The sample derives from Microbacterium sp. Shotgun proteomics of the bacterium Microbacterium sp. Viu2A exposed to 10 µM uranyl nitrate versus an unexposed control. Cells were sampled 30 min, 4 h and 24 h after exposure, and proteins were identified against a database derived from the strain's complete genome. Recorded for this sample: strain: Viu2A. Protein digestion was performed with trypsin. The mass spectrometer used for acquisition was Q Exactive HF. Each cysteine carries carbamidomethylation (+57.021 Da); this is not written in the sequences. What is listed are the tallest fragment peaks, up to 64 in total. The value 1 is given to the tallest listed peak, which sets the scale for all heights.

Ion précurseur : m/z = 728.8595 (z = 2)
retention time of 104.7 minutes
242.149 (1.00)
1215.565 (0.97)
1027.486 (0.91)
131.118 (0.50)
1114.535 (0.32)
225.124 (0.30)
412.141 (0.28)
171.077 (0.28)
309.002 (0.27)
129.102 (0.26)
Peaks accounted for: y8 = 1027.486 | y9 = 1114.535 | y10 = 1215.565 | b2 = 242.149 | y1-H2O = 129.102 | b2-NH3 = 225.124
Match: LQTSPWSDFFTK
Certainty: 90%
Alternatives: nothing close
Modified residues: none
Theoretical neutral mass: 1455.7034 Da
Backbone bonds with an ion: 3 of 11
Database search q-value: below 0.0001
Residues the ladder does not order: L1-Q2, P5-K12